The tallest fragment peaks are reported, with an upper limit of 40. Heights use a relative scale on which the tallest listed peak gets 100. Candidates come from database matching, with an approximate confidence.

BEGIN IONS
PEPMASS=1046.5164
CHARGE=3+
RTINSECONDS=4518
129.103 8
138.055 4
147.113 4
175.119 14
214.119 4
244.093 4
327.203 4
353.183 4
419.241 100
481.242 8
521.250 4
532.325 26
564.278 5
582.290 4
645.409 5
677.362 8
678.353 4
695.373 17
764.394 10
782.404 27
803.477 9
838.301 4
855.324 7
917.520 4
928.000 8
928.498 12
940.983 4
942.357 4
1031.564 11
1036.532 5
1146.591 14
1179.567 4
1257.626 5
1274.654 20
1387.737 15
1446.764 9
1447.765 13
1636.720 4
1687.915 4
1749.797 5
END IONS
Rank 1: PGPTQTLSPNGENNNDIIQDNNGTIIPFR at M+1 90%
Modified residues: none
Chemical formula: C133H210N40O48
Monoisotopic mass: 3135.5221 Da
Backbone bonds with an ion: 17 of 28
From protein: Microtubule-associated protein RP/EB family member 2 (MAPRE2, Q15555)
Protein positions: 2-30
Organism: Homo sapiens
Measured neutral mass: 3136.527 Da (M+1 peak)
Fragment annotation: 175.119 is y1 | 244.093 is int(EN) | 353.183 is b4 | 419.241 is y3 | 481.242 is b5 | 532.325 is y4 | 564.278 is b6-H2O | 582.290 is b6 | 645.409 is y5 | 677.362 is b7-H2O | 678.353 is b7-NH3 | 695.373 is b7 | 764.394 is b8-H2O | 782.404 is b8 | 803.477 is y7 | 917.520 is y8 | 1031.564 is y9 | 1146.591 is y10 | 1179.567 is b12 | 1257.626 is y11-NH3 | 1274.654 is y11 | 1387.737 is y12 | 1636.720 is b16 | 1749.797 is b17

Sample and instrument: The analysed material came from Homo sapiens. Cleavage enzyme: trypsin. Frag. method: HCD.